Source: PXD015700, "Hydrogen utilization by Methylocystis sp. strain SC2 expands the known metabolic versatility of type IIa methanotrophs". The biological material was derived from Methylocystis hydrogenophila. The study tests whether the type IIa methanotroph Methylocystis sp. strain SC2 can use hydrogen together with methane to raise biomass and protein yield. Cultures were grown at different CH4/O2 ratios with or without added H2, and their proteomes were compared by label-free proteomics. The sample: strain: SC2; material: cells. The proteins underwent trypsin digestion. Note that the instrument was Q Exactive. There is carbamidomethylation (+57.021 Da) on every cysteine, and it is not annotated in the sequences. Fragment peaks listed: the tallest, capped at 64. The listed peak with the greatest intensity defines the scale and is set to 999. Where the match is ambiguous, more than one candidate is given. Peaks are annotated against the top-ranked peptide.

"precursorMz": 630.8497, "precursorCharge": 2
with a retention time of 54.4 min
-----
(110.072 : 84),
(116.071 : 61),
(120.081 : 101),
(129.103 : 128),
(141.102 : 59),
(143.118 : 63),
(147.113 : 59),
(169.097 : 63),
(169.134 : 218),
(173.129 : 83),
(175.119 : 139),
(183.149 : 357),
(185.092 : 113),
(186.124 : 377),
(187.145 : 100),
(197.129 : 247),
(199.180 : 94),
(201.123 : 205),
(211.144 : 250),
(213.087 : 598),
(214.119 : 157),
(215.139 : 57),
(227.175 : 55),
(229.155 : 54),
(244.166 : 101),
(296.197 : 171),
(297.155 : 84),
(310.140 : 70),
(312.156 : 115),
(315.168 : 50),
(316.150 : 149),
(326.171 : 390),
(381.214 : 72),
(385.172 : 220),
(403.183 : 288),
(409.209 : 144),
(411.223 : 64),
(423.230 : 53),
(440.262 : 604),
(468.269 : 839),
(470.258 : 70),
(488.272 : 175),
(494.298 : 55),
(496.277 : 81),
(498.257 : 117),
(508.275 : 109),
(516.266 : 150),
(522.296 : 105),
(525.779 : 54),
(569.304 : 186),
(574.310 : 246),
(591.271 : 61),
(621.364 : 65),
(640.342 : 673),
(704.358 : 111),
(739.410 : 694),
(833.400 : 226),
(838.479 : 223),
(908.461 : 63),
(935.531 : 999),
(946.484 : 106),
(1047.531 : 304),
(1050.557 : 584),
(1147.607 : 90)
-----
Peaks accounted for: 175.119 = y1, 440.262 = y4, 569.304 = y5, 640.342 = y6, 739.410 = y7, 838.479 = y8, 935.531 = y9, 468.269 = y9 2+, 1050.557 = y10, 525.779 = y10 2+, 1147.607 = y11, 574.310 = y11 2+, 211.144 = b2, 326.171 = b3, 522.296 = b5, 621.364 = b6, 183.149 = a2, 494.298 = a5, 141.102 = int. PA-CO, 169.097 = int. PA, 169.134 = int. PV-CO, 185.092 = int. PD-CO, 197.129 = int. PV, 213.087 = int. PD, 296.197 = int. PVV, 310.140 = int. PDP, 312.156 = int. DPV, 409.209 = int. PDPV, 411.223 = int. DPVV, 496.277 = int. PVVAE, 508.275 = int. PDPVV
Candidates:
  LPDPVVAEPAPR 99%
Modifications: none
Molecular formula: C57H93N15O17
Intensity explained: 68%
Cleavages seen: 9 of 11
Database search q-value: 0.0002
Protein match: 4-hydroxy-3-methylbut-2-en-1-yl diphosphate synthase (flavodoxin) (ispG, A0A3G8MAC2)
Residues: 10-21
Precursor neutral mass: 1259.685 Da
Residues the ladder does not order: P9-P11